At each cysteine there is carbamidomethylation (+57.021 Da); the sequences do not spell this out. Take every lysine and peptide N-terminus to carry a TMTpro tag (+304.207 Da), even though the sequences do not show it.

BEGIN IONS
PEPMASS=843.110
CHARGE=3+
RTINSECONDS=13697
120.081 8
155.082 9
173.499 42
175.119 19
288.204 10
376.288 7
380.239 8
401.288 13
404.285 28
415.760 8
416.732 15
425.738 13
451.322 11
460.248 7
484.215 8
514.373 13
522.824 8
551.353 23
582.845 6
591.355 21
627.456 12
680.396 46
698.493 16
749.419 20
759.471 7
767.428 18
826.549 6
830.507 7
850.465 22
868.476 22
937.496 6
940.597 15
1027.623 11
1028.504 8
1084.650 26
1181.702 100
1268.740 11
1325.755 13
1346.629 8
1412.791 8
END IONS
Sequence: VFESTCSSGSPGSNQALLLLR
Confidence: 99%
Modifications: only the fixed ones
Formula: C102[13C]7H180N28[15N]2O36S
Share of listed intensity explained: 80%
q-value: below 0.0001
Precursor neutral mass: 2526.308 Da
Peak identities: 120.081 -> immonium F, 155.082 -> internal-PG, 175.119 -> y1, 288.204 -> y2, 376.288 -> a1, 401.288 -> y3, 404.285 -> b1, 484.215 -> internal-PGSNQ, 514.373 -> y4, 551.353 -> b2, 582.845 -> y11-NH3^2+, 591.355 -> y11^2+, 627.456 -> y5, 680.396 -> b3, 698.493 -> y6, 749.419 -> b4-H2O, 767.428 -> b4, 826.549 -> y7, 850.465 -> b5-H2O, 868.476 -> b5, 940.597 -> y8, 1027.623 -> y9, 1028.504 -> b6, 1084.650 -> y10, 1181.702 -> y11, 1268.740 -> y12, 1325.755 -> y13, 1346.629 -> b10, 1412.791 -> y14

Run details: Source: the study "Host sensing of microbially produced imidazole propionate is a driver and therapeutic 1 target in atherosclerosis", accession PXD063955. The biological source of the sample is Mus musculus. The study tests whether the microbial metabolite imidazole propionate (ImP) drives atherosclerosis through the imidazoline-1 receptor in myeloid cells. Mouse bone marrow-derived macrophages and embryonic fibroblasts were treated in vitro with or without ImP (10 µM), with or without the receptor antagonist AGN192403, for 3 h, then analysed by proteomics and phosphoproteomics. Proteolysis was carried out with trypsin. Instrument used: Orbitrap Fusion. Fragmentation used: HCD.